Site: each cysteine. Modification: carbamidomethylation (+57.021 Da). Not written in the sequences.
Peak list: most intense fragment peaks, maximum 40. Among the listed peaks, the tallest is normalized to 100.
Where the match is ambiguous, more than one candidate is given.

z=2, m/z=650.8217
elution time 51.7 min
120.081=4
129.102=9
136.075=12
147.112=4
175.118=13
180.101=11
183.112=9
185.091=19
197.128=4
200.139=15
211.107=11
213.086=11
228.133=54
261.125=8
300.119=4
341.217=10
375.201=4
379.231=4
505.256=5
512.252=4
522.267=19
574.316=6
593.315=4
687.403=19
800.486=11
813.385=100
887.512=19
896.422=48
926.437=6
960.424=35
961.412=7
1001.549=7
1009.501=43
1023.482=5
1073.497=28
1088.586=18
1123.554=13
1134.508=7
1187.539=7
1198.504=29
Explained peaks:
120.081 → immonium F
136.075 → immonium Y
175.118 → y1
200.139 → a2
211.107 → b2-NH3
228.133 → b2
261.125 → internal LM[Oxidation]
341.217 → b3
375.201 → y3
522.267 → y4
813.385 → y6
896.422 → y7-CH4SO
926.437 → b7
960.424 → y7
1009.501 → y8-CH4SO
1073.497 → y8
1123.554 → y9-CH4SO
1187.539 → y9
Best candidate: INLM[Oxidation]YQFAER, 0.99
PTMs: oxidation on M4 | Molecular formula: C58H89N15O17S | Theoretical neutral mass: 1299.6282 Da | Error: +0.5 ppm | Matched intensity: 67% | Protein match: PiggyBac transposable element-derived protein domain-containing protein (GSPATT00016627001, A0DFJ7) | Neutral mass: 1299.629 Da | Order not shown by the fragments: Y5-Q6, A8-E9
Probably co-isolated: DPSNSLLQEGLK [z=2] - y1 147.112, b2 213.086, b3 300.119, y5 574.316, y6 687.403, y7 800.486, y8 887.512, y10 1088.586

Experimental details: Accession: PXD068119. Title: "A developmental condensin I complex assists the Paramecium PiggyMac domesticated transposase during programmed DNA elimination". Sample organism: Paramecium tetraurelia. For digestion, trypsin was used. The mass spectrometer used for acquisition was timsTOF Pro 2.